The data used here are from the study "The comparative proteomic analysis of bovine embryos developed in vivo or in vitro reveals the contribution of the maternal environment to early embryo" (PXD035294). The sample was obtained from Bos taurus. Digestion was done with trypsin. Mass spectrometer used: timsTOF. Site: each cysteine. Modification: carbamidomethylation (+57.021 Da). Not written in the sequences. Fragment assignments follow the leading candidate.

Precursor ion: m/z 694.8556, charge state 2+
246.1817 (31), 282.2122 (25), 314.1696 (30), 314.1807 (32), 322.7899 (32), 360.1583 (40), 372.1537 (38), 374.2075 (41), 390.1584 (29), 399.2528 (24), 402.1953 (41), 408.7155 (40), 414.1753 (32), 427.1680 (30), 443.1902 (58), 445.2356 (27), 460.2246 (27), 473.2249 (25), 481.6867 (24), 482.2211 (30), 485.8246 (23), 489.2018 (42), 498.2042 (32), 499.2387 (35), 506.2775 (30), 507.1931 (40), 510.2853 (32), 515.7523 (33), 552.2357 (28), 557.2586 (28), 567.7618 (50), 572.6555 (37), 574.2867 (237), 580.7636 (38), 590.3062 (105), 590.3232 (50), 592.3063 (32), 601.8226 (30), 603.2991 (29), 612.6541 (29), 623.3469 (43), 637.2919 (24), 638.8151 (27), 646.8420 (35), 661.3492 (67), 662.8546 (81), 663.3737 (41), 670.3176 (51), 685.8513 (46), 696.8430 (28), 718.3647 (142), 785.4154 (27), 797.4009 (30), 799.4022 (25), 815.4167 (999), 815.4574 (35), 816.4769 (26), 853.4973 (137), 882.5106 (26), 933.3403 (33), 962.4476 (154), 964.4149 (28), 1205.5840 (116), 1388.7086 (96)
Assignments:
246.18 y2 +VK
590.31 y6
661.35 y7 +A
718.36 y8 +G
815.42 y9 +P
962.45 y10 +M[Oxidation]
314.17 b3 +IAE
574.29 b5 +LM[Oxidation]
799.40 b8 +PGA
797.40 y9-H2O
473.22 y10-NH3^2
510.29 b5-CH4SO
662.85 parent-CH4SO^2
685.85 parent-H2O^2
1388.71 parent
First choice: IAELM[Oxidation]PGASGAEVK
Match confidence: 0.99
Formula: C59H101N15O21S; Intensity explained: 53%; Backbone bonds with an ion: 7 of 13; Protein match: 26S proteasome regulatory subunit 8 (PSMC5, P62194); Taxon: Bos taurus; Stretches of unproven order: I1-E3, S9-E12, V13-K14